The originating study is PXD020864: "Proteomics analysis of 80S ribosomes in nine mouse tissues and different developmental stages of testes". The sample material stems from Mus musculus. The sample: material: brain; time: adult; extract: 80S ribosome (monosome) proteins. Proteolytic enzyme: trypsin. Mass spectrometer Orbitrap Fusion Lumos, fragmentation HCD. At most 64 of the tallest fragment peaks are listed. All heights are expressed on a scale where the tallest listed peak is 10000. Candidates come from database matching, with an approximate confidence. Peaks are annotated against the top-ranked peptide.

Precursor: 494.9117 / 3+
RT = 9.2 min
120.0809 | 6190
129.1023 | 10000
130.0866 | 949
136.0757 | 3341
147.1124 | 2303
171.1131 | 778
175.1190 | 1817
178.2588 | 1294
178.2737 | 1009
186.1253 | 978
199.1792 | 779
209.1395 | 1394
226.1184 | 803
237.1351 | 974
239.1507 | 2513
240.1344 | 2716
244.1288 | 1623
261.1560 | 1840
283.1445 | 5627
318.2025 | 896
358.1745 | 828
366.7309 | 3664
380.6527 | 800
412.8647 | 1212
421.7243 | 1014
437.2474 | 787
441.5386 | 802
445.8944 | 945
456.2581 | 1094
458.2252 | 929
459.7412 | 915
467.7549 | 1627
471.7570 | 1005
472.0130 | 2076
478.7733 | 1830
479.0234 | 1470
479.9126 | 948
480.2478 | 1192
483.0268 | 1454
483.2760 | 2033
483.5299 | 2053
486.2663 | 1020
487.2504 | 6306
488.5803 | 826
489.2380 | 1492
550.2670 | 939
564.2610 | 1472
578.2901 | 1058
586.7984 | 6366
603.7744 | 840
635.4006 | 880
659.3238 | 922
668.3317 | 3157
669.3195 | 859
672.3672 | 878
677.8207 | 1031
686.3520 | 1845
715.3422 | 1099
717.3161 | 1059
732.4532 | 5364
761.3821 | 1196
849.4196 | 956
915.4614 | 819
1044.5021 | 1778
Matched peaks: 147.11 y1, 261.16 y2, 487.25 y4, 244.13 y4^2, 672.37 y6, 915.46 y8, 458.23 y8^2, 1044.50 y9, 586.80 y10^2, 668.33 y11^2, 129.10 y1-H2O, 130.09 y1-NH3, 578.29 y10-NH3^2, 659.32 y11-H2O^2, 550.27 b4-H2O, 283.14 a2, 489.24 precursor-NH3^3, 120.08 immonium F, 136.08 immonium Y
Peptide: FYKENEGKPENK [confident]
Mods: none; Formula: C66H99N17O22; Calculated monoisotopic mass: 1481.7151 Da; Error: -1.2 ppm; Protein match: Transcription elongation factor A protein-like 5 (Tceal5, Q8CCT4); Order not shown by the fragments: N5-E6, G7-K8, P9-E10